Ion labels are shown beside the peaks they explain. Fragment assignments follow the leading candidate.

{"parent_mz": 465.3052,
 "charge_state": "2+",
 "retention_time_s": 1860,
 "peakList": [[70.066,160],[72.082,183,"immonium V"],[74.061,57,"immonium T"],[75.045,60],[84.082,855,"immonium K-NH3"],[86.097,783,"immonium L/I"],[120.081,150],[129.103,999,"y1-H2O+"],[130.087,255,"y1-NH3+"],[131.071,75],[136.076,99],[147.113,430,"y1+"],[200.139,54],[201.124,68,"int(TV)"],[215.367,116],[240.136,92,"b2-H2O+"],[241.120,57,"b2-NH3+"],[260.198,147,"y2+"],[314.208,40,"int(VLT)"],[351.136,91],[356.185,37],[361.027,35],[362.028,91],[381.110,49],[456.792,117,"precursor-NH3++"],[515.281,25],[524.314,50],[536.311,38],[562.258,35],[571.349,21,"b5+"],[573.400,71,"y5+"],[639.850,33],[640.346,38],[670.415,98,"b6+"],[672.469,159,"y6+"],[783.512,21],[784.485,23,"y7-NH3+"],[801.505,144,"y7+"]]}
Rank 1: KEVLTVLK
Reliability: very strong
Elemental formula: C43H80N10O12
Precursor error: +0.1 ppm
Intensity explained: 79%
Backbone bonds with an ion: 6 of 7
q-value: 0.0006
Organism: Plasmodium falciparum
Measured neutral mass: 928.596 Da
Order not shown by the fragments: L4-T5

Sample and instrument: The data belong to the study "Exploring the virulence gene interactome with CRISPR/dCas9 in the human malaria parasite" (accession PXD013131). The biological source of the sample is Plasmodium falciparum 3D7. Conditions of this sample: strain: 3D7. Protease used: trypsin. Spectra were recorded on Q Exactive HF-X using HCD fragmentation.